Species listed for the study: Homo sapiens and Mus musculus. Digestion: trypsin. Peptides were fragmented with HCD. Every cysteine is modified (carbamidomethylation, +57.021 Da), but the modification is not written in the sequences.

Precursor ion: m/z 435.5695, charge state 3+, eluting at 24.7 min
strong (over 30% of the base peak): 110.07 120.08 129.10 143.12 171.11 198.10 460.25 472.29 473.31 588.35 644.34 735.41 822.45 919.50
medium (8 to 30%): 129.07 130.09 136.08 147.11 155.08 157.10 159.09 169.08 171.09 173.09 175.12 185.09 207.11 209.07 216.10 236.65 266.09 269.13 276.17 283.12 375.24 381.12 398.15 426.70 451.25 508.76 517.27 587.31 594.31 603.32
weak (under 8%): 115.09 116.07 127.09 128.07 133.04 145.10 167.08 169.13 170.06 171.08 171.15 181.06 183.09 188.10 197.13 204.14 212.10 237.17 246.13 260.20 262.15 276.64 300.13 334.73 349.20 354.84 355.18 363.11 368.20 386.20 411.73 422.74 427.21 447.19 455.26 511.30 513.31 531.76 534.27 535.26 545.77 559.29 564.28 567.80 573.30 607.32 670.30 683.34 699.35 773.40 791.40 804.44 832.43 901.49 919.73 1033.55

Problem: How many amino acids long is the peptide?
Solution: Residues: 12.

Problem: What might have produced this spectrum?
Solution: VATNPSFDGRLK 99%

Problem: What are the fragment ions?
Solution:
- 147.11: y1
- 260.20: y2
- 473.31: y4
- 237.17: y4^2+
- 588.35: y5
- 735.41: y6
- 822.45: y7
- 411.73: y7^2+
- 919.50: y8
- 460.25: y8^2+
- 1033.55: y9
- 517.27: y9^2+
- 567.80: y10^2+
- 603.32: y11^2+
- 171.11: b2
- 386.20: b4
- 129.10: y1-H2O
- 130.09: y1-NH3
- 804.44: y7-H2O
- 901.49: y8-H2O
- 451.25: y8-H2O^2+
- 508.76: y9-NH3^2+
- 559.29: y10-NH3^2+
- 594.31: y11-H2O^2+
- 699.35: b7-H2O
- 143.12: a2
- 145.10: AT-CO internal
- 155.08: AT-H2O internal
- 157.10: PS-CO internal
- 167.08: PS-H2O internal
- 173.09: AT internal
- 185.09: PS internal
- 188.10: TN-CO internal
- 212.10: NP internal
- 216.10: TN internal
- 447.19: PSFD internal
- 120.08: Imm-F

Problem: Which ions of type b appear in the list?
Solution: b2 and b4.

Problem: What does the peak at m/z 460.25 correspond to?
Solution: The peak at m/z 460.25 is assigned to y8^2+, which represents the last 8 residues (PSFDGRLK), charge 2+.